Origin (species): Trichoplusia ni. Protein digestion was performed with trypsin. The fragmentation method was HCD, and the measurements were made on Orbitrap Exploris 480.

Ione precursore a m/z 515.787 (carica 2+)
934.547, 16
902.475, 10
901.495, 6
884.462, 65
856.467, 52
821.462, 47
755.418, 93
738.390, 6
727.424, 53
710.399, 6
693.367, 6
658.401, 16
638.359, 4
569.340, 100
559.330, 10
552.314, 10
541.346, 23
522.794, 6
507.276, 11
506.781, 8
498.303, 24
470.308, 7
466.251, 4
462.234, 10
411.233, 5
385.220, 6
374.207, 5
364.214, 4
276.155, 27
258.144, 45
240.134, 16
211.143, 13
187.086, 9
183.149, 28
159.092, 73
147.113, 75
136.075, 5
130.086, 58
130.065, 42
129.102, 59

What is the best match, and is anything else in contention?
REVLAWEK 99%

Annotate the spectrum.
129.10 -> y1-H2O, 130.09 -> y1-NH3, 147.11 -> y1, 159.09 -> immonium W, 258.14 -> y2-H2O, 276.16 -> y2, 364.21 -> y6-H2O²⁺, 385.22 -> b3, 462.23 -> y3, 470.31 -> a4, 498.30 -> b4, 506.78 -> prec-H2O²⁺, 507.28 -> prec-NH3²⁺, 541.35 -> a5, 552.31 -> b5-NH3, 569.34 -> b5, 727.42 -> a6, 738.39 -> b6-NH3, 755.42 -> b6, 856.47 -> a7, 884.46 -> b7

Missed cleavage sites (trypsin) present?
No cut occurred after R1, so the count is 1.